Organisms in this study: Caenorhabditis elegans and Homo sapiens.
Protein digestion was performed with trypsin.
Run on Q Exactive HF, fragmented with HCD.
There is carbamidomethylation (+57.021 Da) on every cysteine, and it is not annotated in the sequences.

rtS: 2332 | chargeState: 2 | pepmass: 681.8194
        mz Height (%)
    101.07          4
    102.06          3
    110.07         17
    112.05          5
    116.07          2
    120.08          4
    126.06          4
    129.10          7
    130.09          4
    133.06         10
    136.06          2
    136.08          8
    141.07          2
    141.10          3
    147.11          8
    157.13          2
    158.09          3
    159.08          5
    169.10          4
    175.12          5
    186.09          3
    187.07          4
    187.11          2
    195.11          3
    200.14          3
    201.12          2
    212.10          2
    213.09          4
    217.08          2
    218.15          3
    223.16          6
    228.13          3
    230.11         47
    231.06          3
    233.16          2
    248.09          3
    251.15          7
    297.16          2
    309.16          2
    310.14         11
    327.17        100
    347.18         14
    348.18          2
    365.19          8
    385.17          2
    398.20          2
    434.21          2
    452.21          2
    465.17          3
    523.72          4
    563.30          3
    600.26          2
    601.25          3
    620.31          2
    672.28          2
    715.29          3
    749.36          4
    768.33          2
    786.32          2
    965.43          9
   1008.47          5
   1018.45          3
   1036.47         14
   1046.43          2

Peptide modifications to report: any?
Modifications to report: none.

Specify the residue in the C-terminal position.
Residue: asparagine (N).

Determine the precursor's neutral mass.
Neutral mass: 1361.624 Da; formula: (m/z − 1.00728) × 2.

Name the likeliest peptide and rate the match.
HINPTGETDAPPN (confident, 99%)

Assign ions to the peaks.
{"102.06": "imm(E)", "110.07": "imm(H)", "133.06": "y1", "141.07": "int TG-H2O", "141.10": "int AP-CO", "159.08": "int TG", "169.10": "int AP", "187.07": "int GE", "195.11": "int PP", "200.14": "int IN-CO", "212.10": "y2-H2O", "213.09": "y2-NH3", "217.08": "int TD", "223.16": "a2", "228.13": "int IN", "230.11": "y2", "251.15": "b2", "309.16": "y3-H2O", "310.14": "y3-NH3", "327.17": "y3", "347.18": "b3-H2O", "365.19": "b3", "385.17": "int PTGE", "398.20": "y4", "563.30": "b5", "601.25": "int PTGETD", "749.36": "b7", "965.43": "b9", "1008.47": "a10", "1018.45": "b10-H2O", "1036.47": "b10"}

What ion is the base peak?
Peak m/z 327.17 -> y3: the last 3 residues (PPN), charge 1+.